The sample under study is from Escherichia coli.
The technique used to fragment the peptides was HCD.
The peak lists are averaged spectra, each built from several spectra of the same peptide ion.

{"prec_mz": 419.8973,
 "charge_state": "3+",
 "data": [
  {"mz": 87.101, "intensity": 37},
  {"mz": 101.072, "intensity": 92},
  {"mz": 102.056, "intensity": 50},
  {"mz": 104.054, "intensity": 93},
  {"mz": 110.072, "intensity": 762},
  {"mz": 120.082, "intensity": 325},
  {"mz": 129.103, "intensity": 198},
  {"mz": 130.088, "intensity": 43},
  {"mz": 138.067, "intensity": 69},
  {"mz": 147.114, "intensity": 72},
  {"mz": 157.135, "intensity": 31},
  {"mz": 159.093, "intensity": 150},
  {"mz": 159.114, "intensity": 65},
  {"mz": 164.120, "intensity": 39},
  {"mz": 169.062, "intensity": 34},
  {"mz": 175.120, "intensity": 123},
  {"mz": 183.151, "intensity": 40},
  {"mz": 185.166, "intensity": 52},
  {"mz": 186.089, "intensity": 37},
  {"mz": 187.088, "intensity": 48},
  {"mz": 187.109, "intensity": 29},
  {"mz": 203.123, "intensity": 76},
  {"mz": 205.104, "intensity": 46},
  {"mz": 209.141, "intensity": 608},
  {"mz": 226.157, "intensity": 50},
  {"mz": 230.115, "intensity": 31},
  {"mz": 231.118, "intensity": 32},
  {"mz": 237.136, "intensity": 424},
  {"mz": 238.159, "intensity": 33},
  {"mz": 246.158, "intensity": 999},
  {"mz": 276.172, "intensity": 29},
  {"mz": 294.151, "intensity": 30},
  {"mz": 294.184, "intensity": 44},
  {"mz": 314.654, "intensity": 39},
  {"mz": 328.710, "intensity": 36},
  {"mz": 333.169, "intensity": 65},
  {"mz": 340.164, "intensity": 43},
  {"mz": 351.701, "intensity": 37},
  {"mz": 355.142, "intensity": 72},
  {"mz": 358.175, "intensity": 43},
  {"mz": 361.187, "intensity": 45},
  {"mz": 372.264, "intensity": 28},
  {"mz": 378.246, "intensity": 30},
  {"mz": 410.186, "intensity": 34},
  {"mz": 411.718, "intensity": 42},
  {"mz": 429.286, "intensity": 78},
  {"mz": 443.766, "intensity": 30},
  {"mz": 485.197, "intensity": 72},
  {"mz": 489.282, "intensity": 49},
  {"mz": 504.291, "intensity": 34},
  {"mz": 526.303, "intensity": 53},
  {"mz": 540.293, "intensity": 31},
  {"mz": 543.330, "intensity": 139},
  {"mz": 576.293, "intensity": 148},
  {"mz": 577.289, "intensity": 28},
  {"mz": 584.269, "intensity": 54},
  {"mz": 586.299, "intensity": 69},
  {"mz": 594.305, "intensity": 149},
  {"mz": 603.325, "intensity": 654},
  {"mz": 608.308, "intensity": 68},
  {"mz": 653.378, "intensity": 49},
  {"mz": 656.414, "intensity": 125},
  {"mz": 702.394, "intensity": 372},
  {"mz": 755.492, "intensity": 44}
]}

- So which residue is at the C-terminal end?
  Lysine, i.e. K.

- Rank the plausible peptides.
    QGWMVLNGPKK (99%)

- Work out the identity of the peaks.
  147.114: y1
372.264: y3
429.286: y4
543.330: y5
656.414: y6
328.710: y6^2
378.246: y7^2
443.766: y8^2
186.089: b2
129.103: y1-H2O
130.088: y1-NH3
526.303: y5-NH3
169.062: b2-NH3
355.142: b3-NH3
485.197: b4-H2O
584.269: b5-H2O
101.072: a1
104.054: imm M
159.093: imm W